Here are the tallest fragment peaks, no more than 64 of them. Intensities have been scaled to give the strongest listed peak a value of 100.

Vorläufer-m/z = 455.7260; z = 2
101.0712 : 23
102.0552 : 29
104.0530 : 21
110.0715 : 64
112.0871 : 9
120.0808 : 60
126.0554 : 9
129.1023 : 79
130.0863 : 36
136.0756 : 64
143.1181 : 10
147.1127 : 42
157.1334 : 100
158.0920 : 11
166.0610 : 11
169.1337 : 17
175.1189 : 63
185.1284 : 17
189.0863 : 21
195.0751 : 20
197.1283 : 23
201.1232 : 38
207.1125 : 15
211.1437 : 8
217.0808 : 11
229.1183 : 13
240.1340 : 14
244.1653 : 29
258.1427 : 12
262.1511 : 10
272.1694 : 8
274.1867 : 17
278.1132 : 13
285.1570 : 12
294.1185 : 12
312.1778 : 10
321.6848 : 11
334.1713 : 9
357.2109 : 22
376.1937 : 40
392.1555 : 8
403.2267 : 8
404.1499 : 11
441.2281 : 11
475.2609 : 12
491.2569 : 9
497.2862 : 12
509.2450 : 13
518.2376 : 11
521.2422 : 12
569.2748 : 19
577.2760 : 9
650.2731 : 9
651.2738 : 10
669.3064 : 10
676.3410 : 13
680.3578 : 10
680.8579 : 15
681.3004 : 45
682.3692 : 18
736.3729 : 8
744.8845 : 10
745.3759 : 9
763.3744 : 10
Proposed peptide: FSVAC[Propionamide]NAK (prob. 45%)
Neutral mass: 909.437 Da
Annotation: {"immonium F": 120.0808, "y1-18": 129.1023, "y1-17": 130.0863, "y1": 147.1127, "y2-17": 201.1232, "a2": 207.1125, "b3": 334.1713, "y5": 577.2760, "y6": 676.3410, "y7-18": 745.3759, "y7": 763.3744}

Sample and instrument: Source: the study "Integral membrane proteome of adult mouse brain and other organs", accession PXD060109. Species: Mus musculus. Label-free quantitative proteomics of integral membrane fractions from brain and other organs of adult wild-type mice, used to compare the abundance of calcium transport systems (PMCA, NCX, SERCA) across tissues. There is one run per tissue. Sample details: genotype: wild type; material: skeletal muscle; extract: integral membrane fraction (carbonate-extracted); time: adult. The protein sample was treated with trypsin for digestion.